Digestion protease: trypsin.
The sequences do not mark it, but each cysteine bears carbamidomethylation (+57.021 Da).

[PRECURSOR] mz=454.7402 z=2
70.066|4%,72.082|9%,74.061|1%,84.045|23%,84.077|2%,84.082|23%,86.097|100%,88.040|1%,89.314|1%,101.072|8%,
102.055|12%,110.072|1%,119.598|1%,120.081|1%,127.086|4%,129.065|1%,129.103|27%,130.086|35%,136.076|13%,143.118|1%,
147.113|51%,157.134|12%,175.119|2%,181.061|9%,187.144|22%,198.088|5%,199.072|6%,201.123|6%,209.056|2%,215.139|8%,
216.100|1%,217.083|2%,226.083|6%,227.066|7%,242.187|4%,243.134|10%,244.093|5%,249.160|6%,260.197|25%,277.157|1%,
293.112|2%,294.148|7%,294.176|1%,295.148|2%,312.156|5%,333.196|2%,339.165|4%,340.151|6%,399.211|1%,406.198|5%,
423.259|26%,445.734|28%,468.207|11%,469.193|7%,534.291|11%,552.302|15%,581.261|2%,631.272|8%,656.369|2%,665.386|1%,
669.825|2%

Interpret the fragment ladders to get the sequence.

Precursor at m/z 454.7402 and 2+, hence neutral mass 907.466 Da.

y ladder (C-terminus first), start = water + proton (19.018):
y1 147.113: +128.095 = K
y2 260.197: +113.084 = L/I
y3 423.259: +163.062 = Y
y4 552.302: +129.043 = E
y5 665.386: +113.084 = L/I
From the final y ion to the full peptide (MH+): 243.09 = a gap consistent with D + Q, or E + N, or G + W

Result: [243.09 Da]LEYLK, incomplete where a mass is shown. Any L could be I.

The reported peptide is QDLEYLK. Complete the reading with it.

243.09 = QD (calculated 243.086)
The whole peptide comes to 907.465 Da, against 907.466 measured.

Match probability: 99%
Peak labels: 84.045 is imm E-H2O | 84.082 is imm K-NH3 | 86.097 is imm L/I | 88.040 is imm D | 101.072 is a1 | 102.055 is imm E | 129.103 is y1-H2O | 130.086 is y1-NH3 | 136.076 is imm Y | 147.113 is y1 | 215.139 is internal LE-CO | 216.100 is a2 | 226.083 is b2-H2O | 227.066 is b2-NH3 | 242.187 is y2-H2O | 243.134 is internal LE | 244.093 is b2 | 249.160 is internal YL-CO | 260.197 is y2 | 277.157 is internal YL | 293.112 is internal EY | 333.196 is y5++ | 339.165 is b3-H2O | 340.151 is b3-NH3 | 406.198 is internal LEY | 423.259 is y3 | 445.734 is precursor-H2O++ | 468.207 is b4-H2O | 469.193 is b4-NH3 | 534.291 is y4-H2O | 552.302 is y4 | 631.272 is b5-H2O | 665.386 is y5